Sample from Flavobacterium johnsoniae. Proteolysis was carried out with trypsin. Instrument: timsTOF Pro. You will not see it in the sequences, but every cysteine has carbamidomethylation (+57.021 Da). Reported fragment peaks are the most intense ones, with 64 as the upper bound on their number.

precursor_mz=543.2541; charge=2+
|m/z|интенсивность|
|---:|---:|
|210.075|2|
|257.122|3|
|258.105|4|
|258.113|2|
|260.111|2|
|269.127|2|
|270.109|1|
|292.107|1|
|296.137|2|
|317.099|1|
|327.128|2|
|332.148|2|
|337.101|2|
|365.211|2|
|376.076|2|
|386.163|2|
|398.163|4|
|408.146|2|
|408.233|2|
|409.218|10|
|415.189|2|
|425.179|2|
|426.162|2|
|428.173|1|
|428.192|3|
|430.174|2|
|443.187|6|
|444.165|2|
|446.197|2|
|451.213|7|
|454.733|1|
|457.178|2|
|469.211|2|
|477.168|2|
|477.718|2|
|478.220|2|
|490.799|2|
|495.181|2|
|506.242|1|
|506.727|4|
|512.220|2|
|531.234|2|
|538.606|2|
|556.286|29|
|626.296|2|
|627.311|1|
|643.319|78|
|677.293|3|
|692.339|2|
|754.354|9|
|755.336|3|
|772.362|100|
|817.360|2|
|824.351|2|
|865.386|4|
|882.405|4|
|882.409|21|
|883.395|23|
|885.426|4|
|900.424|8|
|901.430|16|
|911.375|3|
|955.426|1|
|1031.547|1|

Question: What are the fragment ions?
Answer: 257.122 (internal GAQ), 296.137 (b4-18), 409.218 (y3), 425.179 (b5-18), 426.162 (b5-17), 443.187 (b5), 477.718 (y8-17^2), 478.220 (y8-17^2 13C), 556.286 (y4), 626.296 (y5-17), 643.319 (y5), 677.293 (b7), 754.354 (y6-18), 755.336 (y6-17), 772.362 (y6), 824.351 (b8), 882.409 (y7-18), 883.395 (y7-17), 900.424 (y7)

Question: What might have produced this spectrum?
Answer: GGAQESFFSR, almost certain, 99%

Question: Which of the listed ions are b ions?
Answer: b5, b7 and b8.

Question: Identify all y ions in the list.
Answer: y3, y4, y5, y6 and y7.

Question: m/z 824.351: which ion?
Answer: The peak at m/z 824.351 belongs to b8, i.e. the first 8 residues (GGAQESFF), charge 1+.